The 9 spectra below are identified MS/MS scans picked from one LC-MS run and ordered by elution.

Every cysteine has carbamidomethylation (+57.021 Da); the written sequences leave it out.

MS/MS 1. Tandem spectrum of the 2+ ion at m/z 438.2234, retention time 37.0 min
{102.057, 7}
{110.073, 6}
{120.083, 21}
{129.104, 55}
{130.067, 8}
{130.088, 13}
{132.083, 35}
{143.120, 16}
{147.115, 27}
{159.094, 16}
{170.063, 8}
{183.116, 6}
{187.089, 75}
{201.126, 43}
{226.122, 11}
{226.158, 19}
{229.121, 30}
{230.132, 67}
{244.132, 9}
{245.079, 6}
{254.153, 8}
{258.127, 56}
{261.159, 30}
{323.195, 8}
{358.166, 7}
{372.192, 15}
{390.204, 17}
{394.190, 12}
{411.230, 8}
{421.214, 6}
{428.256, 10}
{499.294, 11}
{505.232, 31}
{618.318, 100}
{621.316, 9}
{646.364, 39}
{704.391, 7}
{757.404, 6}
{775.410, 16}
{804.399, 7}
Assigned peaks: 147.115 [y(1)], 261.159 [y(2)], 390.204 [y(3)], 505.232 [y(4)], 618.318 [y(5)], 804.399 [y(6)], 258.127 [b(2)], 129.104 [y(1)-H2O], 130.088 [y(1)-NH3], 244.132 [y(2)-NH3], 372.192 [y(3)-H2O], 394.190 [y(6)-NH3 2+], 230.132 [a(2)], 201.126 [internal-LD-CO], 229.121 [internal-LD], 245.079 [internal-DE], 358.166 [internal-LDE], 102.057 [imm E], 159.094 [imm W]
Assignment: AWLDENK
How sure: 99%
PTMs: none
Error: +15.7 ppm
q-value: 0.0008
Residues the ladder does not order: none

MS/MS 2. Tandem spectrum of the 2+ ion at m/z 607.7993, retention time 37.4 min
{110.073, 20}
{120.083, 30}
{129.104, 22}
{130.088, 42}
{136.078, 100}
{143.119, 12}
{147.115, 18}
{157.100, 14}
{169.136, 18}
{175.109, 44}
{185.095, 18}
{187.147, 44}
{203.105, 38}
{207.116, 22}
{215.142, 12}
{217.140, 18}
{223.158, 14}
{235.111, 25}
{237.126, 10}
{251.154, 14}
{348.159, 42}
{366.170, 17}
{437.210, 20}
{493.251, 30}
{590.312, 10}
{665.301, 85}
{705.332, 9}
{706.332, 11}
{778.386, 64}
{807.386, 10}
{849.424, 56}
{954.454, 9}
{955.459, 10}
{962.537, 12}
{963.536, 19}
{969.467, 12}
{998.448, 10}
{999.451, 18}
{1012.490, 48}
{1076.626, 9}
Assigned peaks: 147.115 [y(1)], 493.251 [y(4)], 665.301 [y(6)], 778.386 [y(7)], 849.424 [y(8)], 1012.490 [y(9)], 203.105 [b(2)], 366.170 [b(3)], 437.210 [b(4)], 129.104 [y(1)-H2O], 130.088 [y(1)-NH3], 185.095 [b(2)-H2O], 348.159 [b(3)-H2O], 175.109 [a(2)], 207.116 [internal-YA-CO], 235.111 [internal-YA], 136.078 [imm Y]
Assignment: TTYAIGDTNMK
How sure: 99%
PTMs: none
Error: +15.8 ppm
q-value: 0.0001
Residues the ladder does not order: G6-D7, T8-M10

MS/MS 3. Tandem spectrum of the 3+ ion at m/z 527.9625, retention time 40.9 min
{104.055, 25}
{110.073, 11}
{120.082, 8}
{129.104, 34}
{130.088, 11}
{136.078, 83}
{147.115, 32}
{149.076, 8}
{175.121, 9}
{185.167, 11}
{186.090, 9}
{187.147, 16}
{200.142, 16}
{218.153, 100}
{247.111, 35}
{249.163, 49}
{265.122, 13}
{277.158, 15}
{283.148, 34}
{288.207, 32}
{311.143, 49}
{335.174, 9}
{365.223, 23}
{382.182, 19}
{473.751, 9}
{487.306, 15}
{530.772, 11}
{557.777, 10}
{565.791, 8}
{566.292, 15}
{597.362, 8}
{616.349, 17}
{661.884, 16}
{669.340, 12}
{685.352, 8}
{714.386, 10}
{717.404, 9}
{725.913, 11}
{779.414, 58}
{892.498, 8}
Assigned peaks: 147.115 [y(1)], 714.386 [y(6)], 597.362 [y(10) 2+], 661.884 [y(11) 2+], 725.913 [y(12) 2+], 129.104 [y(1)-H2O], 130.088 [y(1)-NH3], 717.404 [y(12)-NH3 2+], 104.055 [imm M]
Assignment: MQELRPIPQDLNK
How sure: 90%
PTMs: none
Error: +19.7 ppm
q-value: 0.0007
Residues the ladder does not order: L4-I7, P8-N12

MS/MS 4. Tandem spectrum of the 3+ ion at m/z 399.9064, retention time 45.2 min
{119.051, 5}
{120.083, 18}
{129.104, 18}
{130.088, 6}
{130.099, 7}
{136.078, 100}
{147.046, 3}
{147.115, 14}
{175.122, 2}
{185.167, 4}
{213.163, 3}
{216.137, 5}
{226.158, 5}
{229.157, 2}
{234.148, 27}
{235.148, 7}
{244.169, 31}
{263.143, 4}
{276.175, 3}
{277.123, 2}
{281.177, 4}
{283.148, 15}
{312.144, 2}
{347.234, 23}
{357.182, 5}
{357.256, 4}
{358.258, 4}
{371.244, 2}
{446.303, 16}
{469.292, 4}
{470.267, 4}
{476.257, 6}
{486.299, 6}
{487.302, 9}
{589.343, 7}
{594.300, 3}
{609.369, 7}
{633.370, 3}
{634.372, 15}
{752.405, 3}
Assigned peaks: 147.115 [y(1)], 234.148 [y(2)], 347.234 [y(3)], 446.303 [y(4)], 609.369 [y(5)], 276.175 [b(2)], 476.257 [b(4)], 589.343 [b(5)], 752.405 [b(6)], 129.104 [y(1)-H2O], 130.088 [y(1)-NH3], 216.137 [y(2)-H2O], 185.167 [internal-VL-CO], 213.163 [internal-VL], 235.148 [internal-YV-CO], 263.143 [internal-YV], 120.083 [imm F], 136.078 [imm Y]
Assignment: FKAEIYVLSK
How sure: 99%
PTMs: none
Error: +14.1 ppm
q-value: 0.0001
Residues the ladder does not order: F1-K2, A3-E4

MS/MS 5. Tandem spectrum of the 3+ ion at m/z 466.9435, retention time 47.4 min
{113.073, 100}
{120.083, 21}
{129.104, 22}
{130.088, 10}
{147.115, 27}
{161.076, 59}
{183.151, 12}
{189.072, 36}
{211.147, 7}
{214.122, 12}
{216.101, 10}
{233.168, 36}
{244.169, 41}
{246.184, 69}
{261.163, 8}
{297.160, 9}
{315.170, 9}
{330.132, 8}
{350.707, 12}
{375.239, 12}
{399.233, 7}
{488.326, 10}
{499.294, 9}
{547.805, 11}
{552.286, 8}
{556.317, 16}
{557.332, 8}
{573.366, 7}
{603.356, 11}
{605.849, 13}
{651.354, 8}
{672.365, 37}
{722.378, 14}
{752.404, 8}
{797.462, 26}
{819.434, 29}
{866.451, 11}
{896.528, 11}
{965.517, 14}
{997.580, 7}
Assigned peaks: 375.239 [y(3)], 488.326 [y(4)], 603.356 [y(5)], 350.707 [y(6) 2+]
Assignment: TKDILAGPDILSR
How sure: 90%
PTMs: none
Error: +14.9 ppm
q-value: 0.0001
Residues the ladder does not order: T1-G7, L11-R13

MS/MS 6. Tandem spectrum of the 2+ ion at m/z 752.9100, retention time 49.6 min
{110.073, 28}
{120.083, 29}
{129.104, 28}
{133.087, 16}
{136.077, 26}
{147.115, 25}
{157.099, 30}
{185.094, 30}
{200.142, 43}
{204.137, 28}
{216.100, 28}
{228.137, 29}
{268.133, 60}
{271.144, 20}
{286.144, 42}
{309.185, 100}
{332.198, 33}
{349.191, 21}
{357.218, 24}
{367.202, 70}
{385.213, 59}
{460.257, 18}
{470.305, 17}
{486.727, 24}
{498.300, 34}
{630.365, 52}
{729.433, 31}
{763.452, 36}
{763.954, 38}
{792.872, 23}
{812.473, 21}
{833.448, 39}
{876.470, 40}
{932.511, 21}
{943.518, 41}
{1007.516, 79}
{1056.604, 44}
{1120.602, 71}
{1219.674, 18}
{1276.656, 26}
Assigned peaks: 147.115 [y(1)], 204.137 [y(2)], 332.198 [y(4)], 460.257 [y(5)], 630.365 [y(7)], 729.433 [y(8)], 876.470 [y(9)], 1007.516 [y(10)], 1120.602 [y(11)], 1219.674 [y(12)], 185.094 [b(2)], 286.144 [b(3)], 385.213 [b(4)], 498.300 [b(5)], 129.104 [y(1)-H2O], 812.473 [y(9)-CH4SO], 943.518 [y(10)-CH4SO], 1056.604 [y(11)-CH4SO], 268.133 [b(3)-H2O], 367.202 [b(4)-H2O], 157.099 [a(2)], 357.218 [a(4)], 470.305 [a(5)]
Assignment: SPTVIMM[Oxidation]VGLQGAGK
How sure: 98%
PTMs: oxidation on M7
Error: +17.6 ppm
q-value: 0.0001
Residues the ladder does not order: S1-P2, G9-L10, G12-A13

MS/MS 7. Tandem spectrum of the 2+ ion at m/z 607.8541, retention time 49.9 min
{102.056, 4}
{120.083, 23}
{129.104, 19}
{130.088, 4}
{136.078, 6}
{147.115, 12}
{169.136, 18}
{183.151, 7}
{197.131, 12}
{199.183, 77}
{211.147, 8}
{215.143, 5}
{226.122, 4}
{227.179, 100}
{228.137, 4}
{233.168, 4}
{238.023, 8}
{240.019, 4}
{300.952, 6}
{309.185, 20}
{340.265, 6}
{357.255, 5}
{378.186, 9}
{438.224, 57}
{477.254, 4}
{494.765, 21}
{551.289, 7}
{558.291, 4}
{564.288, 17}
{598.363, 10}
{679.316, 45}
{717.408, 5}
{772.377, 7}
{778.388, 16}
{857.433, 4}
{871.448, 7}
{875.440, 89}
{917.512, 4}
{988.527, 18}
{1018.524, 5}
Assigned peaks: 147.115 [y(1)], 378.186 [y(3)], 477.254 [y(4)], 564.288 [y(5)], 679.316 [y(6)], 778.388 [y(7)], 875.440 [y(8)], 438.224 [y(8) 2+], 988.527 [y(9)], 494.765 [y(9) 2+], 227.179 [b(2)], 340.265 [b(3)], 129.104 [y(1)-H2O], 130.088 [y(1)-NH3], 857.433 [y(8)-H2O], 199.183 [a(2)], 169.136 [internal-PV-CO], 183.151 [internal-LP-CO], 197.131 [internal-PV], 211.147 [internal-LP]
Assignment: LILPVDSVCAK
How sure: 99%
PTMs: only the fixed ones
Error: +16.1 ppm
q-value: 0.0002
Residues the ladder does not order: C9-A10

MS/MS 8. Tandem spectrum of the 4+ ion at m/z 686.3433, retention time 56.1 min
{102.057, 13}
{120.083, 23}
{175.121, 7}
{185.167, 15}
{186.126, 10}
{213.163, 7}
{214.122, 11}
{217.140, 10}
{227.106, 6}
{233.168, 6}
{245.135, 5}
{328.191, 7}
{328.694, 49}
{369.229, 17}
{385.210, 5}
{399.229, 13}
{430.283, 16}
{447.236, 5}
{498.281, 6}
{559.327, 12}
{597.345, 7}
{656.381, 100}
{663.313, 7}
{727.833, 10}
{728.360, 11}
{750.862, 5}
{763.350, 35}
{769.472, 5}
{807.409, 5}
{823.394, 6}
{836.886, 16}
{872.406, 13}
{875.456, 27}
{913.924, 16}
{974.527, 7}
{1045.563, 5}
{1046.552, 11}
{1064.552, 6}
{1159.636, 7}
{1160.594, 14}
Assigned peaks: 175.121 [y(1)], 430.283 [y(4)], 559.327 [y(5)], 656.381 [y(6)], 328.694 [y(6) 2+], 769.472 [y(7)], 245.135 [b(2)], 663.313 [b(11) 2+], 727.833 [b(12) 2+], 763.350 [b(13) 2+], 836.886 [b(14) 2+], 872.406 [b(15) 2+], 913.924 [b(16)-H2O 2+], 217.140 [a(2)], 227.106 [internal-PE], 102.057 [imm E], 120.083 [imm F]
Assignment: MLFDTHTHLNDEAFATEIPEAIAR
How sure: 90%
PTMs: none
Error: +11.7 ppm
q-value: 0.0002
Residues the ladder does not order: M1-L2, F3-D11, T16-E17, A21-A23
Looks chimeric with: VIDAVFMVEPPR (2+), giving 213.163 [b(2)], 328.191 [b(3)], 369.229 [y(3)], 399.229 [b(4)], 597.345 [y(5)], 875.456 [y(7)], 974.527 [y(8)], 1045.563 [y(9)], 1160.594 [y(10)]

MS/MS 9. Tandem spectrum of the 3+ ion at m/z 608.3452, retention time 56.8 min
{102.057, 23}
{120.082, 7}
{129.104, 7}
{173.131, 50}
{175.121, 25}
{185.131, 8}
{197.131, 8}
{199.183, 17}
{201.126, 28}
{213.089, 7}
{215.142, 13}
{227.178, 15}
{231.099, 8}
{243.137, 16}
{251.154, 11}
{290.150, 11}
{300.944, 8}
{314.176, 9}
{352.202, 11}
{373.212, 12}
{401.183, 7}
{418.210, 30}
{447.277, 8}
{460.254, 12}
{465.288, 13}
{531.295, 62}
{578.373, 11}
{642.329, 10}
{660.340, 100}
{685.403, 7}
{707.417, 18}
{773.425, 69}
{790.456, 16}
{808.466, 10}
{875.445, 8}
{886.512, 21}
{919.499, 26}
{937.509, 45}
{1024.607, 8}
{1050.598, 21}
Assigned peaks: 175.121 [y(1)], 290.150 [y(2)], 418.210 [y(3)], 531.295 [y(4)], 660.340 [y(5)], 773.425 [y(6)], 886.512 [y(7)], 251.154 [b(2)], 352.202 [b(3)], 465.288 [b(4)], 578.373 [b(5)], 707.417 [b(6)], 808.466 [b(7)], 937.509 [b(8)], 1050.598 [b(9)], 401.183 [y(3)-NH3], 642.329 [y(5)-H2O], 447.277 [b(4)-H2O], 790.456 [b(7)-H2O], 919.499 [b(8)-H2O], 460.254 [b(8)-H2O 2+], 197.131 [internal-TI-H2O], 199.183 [internal-II-CO], 213.089 [internal-ET-H2O], 215.142 [internal-TI], 227.178 [internal-II], 231.099 [internal-ET], 243.137 [internal-IE], 102.057 [imm E]
Assignment: IHTIIETELLEIQDR
How sure: 99%
PTMs: none
Error: +16.5 ppm
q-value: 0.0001
Residues the ladder does not order: I1-H2

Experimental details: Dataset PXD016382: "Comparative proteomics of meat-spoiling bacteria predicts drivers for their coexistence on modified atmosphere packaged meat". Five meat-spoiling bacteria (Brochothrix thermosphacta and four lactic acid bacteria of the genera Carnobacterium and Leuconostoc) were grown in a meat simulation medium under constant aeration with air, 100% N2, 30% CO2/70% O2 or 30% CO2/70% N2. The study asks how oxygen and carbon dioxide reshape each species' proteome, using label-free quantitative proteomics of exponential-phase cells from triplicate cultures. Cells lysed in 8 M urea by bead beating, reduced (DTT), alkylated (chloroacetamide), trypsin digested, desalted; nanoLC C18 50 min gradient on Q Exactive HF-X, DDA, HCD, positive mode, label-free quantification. The sample: material: bacterial cells; medium: meat simulation medium; time: exponential growth phase. Enzymatic digestion was performed using trypsin. For these measurements the instrument was Q Exactive HF-X and fragmentation was done by HCD.